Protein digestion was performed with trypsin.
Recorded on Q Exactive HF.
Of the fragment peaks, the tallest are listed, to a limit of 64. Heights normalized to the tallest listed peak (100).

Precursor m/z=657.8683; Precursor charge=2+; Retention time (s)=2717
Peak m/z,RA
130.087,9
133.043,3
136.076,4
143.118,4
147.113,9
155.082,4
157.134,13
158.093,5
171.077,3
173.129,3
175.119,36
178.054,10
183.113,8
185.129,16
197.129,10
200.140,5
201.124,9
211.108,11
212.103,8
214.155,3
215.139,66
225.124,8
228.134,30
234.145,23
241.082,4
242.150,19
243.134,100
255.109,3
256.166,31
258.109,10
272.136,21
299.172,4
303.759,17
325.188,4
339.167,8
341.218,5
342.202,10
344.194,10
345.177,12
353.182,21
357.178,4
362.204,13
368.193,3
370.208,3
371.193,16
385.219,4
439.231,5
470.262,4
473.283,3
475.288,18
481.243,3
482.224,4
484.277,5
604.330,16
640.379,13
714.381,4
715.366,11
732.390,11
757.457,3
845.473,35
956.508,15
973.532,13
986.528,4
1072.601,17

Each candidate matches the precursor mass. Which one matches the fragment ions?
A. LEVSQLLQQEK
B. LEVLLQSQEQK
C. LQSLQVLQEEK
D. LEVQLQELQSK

D, LEVQLQELQSK.

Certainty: near certain
Annotated peaks:
y1-17 130.09
y1 147.11
VQ-28 internal 200.14
QL-28 internal 214.16
a2 215.14
b2-18 225.12
VQ internal 228.13
y2 234.15
QL internal 242.15
b2 243.13
QE internal 258.11
EVQ-18 internal 339.17
VQL internal 341.22
b3 342.20
y3-18 344.19
y3-17 345.18
LQE-18 internal 353.18
EVQ internal 357.18
y3 362.20
QLQ internal 370.21
LQE internal 371.19
b4 470.26
y4 475.29
LQEL internal 484.28
y5 604.33
y6-18 714.38
y6-17 715.37
y6 732.39
y7 845.47
y8-17 956.51
y8 973.53
y9 1072.60